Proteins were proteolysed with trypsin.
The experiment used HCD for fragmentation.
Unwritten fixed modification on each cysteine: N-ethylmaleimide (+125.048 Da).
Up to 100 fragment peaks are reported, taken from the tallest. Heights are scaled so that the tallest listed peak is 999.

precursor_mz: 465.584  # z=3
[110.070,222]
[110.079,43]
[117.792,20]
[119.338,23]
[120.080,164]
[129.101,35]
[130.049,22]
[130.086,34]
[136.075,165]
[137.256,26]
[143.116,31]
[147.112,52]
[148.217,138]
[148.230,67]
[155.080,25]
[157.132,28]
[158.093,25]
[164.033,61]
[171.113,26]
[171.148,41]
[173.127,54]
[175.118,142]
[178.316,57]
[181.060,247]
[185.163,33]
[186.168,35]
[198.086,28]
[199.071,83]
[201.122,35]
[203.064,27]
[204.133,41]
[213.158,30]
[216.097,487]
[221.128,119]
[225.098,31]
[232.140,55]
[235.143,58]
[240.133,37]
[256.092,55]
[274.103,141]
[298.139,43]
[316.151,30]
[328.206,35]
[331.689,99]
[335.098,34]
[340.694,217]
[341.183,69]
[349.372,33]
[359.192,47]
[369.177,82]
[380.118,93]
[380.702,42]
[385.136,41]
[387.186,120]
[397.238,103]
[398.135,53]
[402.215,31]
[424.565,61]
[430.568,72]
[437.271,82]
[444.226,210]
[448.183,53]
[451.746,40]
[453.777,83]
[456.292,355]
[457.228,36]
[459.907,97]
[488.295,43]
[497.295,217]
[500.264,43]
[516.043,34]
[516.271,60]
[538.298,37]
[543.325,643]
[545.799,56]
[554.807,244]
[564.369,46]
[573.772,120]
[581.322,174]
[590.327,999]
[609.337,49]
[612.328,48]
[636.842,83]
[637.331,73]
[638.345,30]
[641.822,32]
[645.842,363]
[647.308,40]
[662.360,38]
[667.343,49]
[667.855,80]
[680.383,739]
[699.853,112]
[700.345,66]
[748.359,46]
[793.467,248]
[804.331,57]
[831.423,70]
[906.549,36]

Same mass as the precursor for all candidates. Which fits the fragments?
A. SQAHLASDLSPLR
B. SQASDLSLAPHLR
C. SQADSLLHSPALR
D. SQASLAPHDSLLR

C

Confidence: 99%
Ions assigned: 175.118 y1; 456.292 y4; 543.325 y5; 680.383 y6; 340.694 y6++; 793.467 y7; 397.238 y7++; 906.549 y8; 453.777 y8++; 497.295 y9++; 554.807 y10++; 590.327 y11++; 216.097 b2; 158.093 y1-NH3; 331.689 y6-H2O++; 488.295 y9-H2O++; 545.799 y10-H2O++; 581.322 y11-H2O++; 645.842 y12-NH3++; 198.086 b2-H2O; 199.071 b2-NH3; 385.136 b4-NH3; 459.907 precursor-NH3+++; 173.127 internal SL-CO; 201.122 internal SL; 203.064 internal DS; 225.098 internal HS; 256.092 internal ADS-H2O; 274.103 internal ADS; 298.139 internal DSL-H2O; 316.151 internal DSL; 387.186 internal ADSL; 110.070 imm. H